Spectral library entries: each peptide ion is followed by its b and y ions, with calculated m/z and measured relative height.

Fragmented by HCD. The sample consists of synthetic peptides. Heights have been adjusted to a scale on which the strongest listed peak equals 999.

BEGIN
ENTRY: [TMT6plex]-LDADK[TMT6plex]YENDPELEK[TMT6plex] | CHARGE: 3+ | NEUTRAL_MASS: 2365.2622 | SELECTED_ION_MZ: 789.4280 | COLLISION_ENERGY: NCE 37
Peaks
343.254 <130> b1
376.276 <360> y1
422.753 <10> y5(2+)
458.281 <350> b2
501.305 <70> b5(2+)
505.318 <200> y2
529.318 <50> b3
582.837 <50> b6(2+)
618.402 <220> y3
644.345 <380> b4
647.358 <110> b7(2+)
704.380 <90> b8(2+)
747.445 <70> y4
761.893 <769> b9(2+)
844.498 <999> y5
861.969 <100> y10(2+)
874.941 <60> b11(2+)
919.483 <10> y11(2+)
931.483 <20> b12(2+)
955.001 <50> y12(2+)
959.525 <40> y6
996.004 <20> b13(2+)
1001.603 <20> b5
1012.515 <20> y13(2+)
1073.568 <50> y7
1202.610 <20> y8
1365.674 <140> y9
1407.752 <10> b8
1522.779 <50> b9
END

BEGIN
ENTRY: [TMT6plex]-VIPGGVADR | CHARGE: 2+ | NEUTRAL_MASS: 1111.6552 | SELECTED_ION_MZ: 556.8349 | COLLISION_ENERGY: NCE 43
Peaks
175.119 <999> y1
290.146 <60> y2
329.239 <999> b1
361.183 <50> y3
442.323 <490> b2
460.251 <30> y4
517.273 <60> y5
574.294 <90> y6
596.397 <80> b4
653.418 <270> b5
671.347 <380> y7
752.487 <40> b6
784.431 <110> y8
END

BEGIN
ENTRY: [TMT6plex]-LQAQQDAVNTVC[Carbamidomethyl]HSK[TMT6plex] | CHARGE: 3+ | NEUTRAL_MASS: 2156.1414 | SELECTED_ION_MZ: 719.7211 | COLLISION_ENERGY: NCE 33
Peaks
300.687 <330> y3(2+)
343.254 <180> b1
376.276 <350> y1
380.702 <430> y4(2+)
430.237 <120> y5(2+)
463.308 <999> y2
471.313 <350> b2
480.760 <150> y6(2+)
537.782 <180> y7(2+)
542.350 <280> b3
587.316 <70> y8(2+)
600.367 <709> y3
622.835 <100> y9(2+)
670.409 <470> b4
680.348 <20> y10(2+)
744.377 <40> y11(2+)
760.397 <999> y4
798.467 <110> b5
843.925 <20> y13(2+)
859.466 <230> y5
891.444 <30> b14(2+)
907.954 <30> y14(2+)
913.494 <380> b6
960.513 <110> y6
984.531 <490> b7
1074.556 <180> y7
1083.600 <290> b8
1173.625 <20> y8
1197.642 <80> b9
1244.662 <20> y9
1298.690 <40> b10
1397.759 <20> b11
END

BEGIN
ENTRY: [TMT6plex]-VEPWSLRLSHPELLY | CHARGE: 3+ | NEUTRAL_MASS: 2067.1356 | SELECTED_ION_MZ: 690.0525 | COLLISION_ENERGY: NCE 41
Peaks
182.081 <60> y1
295.165 <50> y2
329.239 <120> b1
458.281 <240> b2
549.319 <110> b7(2+)
555.334 <40> b3
605.861 <30> b8(2+)
649.377 <340> b9(2+)
717.906 <999> b10(2+)
741.413 <30> b4
766.433 <20> b11(2+)
828.445 <30> b5
830.954 <100> b12(2+)
941.529 <10> b6
1297.747 <20> b9
END

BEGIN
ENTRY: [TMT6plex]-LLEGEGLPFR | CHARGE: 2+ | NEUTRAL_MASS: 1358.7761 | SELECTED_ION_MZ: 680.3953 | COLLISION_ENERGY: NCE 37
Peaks
175.119 <734> y1
322.187 <31> y2
343.254 <866> b1
419.240 <316> y3
456.338 <367> b2
532.324 <51> y4
585.381 <418> b3
589.346 <652> y5
642.402 <173> b4
718.388 <41> y6
771.445 <377> b5
775.410 <540> y7
828.466 <999> b6
904.452 <326> y8
941.551 <673> b7
1017.536 <622> y9
1038.603 <31> b8
END

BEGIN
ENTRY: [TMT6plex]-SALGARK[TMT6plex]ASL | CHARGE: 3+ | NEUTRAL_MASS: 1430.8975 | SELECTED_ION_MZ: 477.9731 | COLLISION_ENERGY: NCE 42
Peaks
132.102 <160> y1
219.134 <180> y2
317.202 <360> b1
388.239 <999> b2
393.245 <150> b6(2+)
402.269 <40> y5(2+)
437.787 <30> y6(2+)
466.298 <130> y7(2+)
501.323 <470> b3
522.840 <90> y8(2+)
558.345 <829> b4
629.382 <460> b5
647.429 <200> y4
785.483 <130> b6
931.589 <40> y7
END

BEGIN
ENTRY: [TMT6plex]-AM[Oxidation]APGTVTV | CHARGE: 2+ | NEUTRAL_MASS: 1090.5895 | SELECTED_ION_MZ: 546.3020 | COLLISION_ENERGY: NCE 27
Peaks
118.086 <50> y1
219.134 <999> y2
318.202 <40> y3
448.243 <40> b2
519.280 <380> b3
573.324 <70> y6
673.354 <100> b5
774.402 <529> b6
873.470 <799> b7
974.518 <50> b8
END

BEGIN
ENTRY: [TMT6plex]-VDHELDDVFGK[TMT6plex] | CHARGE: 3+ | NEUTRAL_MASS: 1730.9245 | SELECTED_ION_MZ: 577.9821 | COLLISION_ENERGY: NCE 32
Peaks
290.686 <20> y3(2+)
291.166 <80> b3(2+)
355.687 <280> b4(2+)
376.276 <200> y1
412.229 <80> b5(2+)
433.297 <350> y2
444.266 <50> b2
469.743 <170> b6(2+)
527.256 <999> b7(2+)
576.790 <130> b8(2+)
580.366 <539> y3
679.434 <90> y4
710.367 <60> b4
794.461 <70> y5
909.488 <80> y6
1022.572 <20> y7
1053.505 <60> b7
1152.573 <20> b8
END

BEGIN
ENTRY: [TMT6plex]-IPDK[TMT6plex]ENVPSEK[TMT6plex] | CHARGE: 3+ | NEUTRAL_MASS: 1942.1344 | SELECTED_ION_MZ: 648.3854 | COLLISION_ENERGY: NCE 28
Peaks
343.254 <679> b1
345.205 <90> y4(2+)
376.276 <80> y1
456.800 <20> b4(2+)
505.318 <30> y2
521.321 <140> b5(2+)
555.334 <260> b3
578.342 <300> b6(2+)
592.350 <60> y3
627.877 <999> b7(2+)
676.403 <20> b8(2+)
689.403 <749> y4
694.911 <599> y8(2+)
719.919 <20> b9(2+)
752.425 <20> y9(2+)
784.440 <60> b10(2+)
788.472 <40> y5
800.951 <979> y10(2+)
902.514 <30> y6
1254.746 <20> b7
END

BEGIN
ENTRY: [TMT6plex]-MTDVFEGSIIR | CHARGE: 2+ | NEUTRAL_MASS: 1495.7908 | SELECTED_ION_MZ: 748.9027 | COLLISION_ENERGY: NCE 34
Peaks
175.119 <699> y1
288.203 <70> y2
361.211 <450> b1
401.287 <30> y3
462.258 <120> b2
488.319 <20> y4
545.341 <629> y5
577.285 <999> b3
674.383 <70> y6
676.354 <360> b4
821.452 <170> y7
823.422 <240> b5
920.520 <619> y8
952.465 <270> b6
1009.486 <80> b7
1035.547 <130> y9
1096.518 <260> b8
1136.595 <300> y10
1209.602 <130> b9
1322.686 <140> b10
END

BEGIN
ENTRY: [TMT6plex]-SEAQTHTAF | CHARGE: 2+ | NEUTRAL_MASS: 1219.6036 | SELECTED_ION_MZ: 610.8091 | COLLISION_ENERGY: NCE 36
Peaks
166.086 <50> y1
237.123 <30> y2
317.202 <40> b1
442.227 <320> b6(2+)
446.245 <180> b2
475.230 <70> y4
492.751 <370> b7(2+)
517.282 <300> b3
528.270 <130> b8(2+)
645.341 <819> b4
746.388 <999> b5
883.447 <40> b6
END

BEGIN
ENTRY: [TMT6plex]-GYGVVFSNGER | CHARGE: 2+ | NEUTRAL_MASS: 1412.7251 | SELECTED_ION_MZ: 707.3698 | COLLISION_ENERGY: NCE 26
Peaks
175.119 <999> y1
287.192 <320> b1
450.255 <200> b2
507.276 <140> b3
606.345 <619> b4
705.413 <689> b5
709.326 <200> y6
808.395 <290> y7
852.482 <500> b6
939.514 <250> b7
964.485 <350> y9
1053.557 <140> b8
1127.548 <290> y10
1239.621 <639> b10
END

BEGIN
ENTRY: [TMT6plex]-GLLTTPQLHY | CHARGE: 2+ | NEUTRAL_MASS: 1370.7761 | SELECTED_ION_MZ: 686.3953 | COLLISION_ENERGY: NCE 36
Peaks
287.192 <40> b1
319.140 <529> y2
400.276 <130> b2
432.224 <60> y3
513.360 <230> b3
595.858 <50> b9(2+)
614.407 <390> b4
657.336 <100> y5
715.455 <999> b5
758.383 <10> y6
940.567 <769> b7
1053.651 <350> b8
END

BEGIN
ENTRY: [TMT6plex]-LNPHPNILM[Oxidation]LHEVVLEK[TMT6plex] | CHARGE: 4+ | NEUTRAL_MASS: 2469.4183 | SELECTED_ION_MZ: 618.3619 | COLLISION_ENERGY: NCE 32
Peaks
343.254 <77> b1
346.208 <230> b4(2+)
376.276 <538> y1
451.756 <115> b6(2+)
457.297 <346> b2
505.318 <692> y2
508.298 <115> b7(2+)
509.289 <346> b11(3+)
541.824 <77> y7(2+)
552.303 <999> b12(3+)
554.350 <192> b3
564.840 <115> b8(2+)
585.326 <730> b13(3+)
594.013 <154> y13(3+)
638.358 <307> b9(2+)
656.043 <38> b15(3+)
691.409 <653> b4
694.900 <269> b10(2+)
717.471 <807> y4
728.426 <115> y10(2+)
763.429 <115> b11(2+)
784.968 <77> y11(2+)
816.539 <384> y5
827.951 <77> b12(2+)
841.989 <77> y12(2+)
877.485 <38> b13(2+)
890.516 <384> y13(2+)
927.019 <38> b14(2+)
945.582 <269> y6
1082.641 <77> y7
END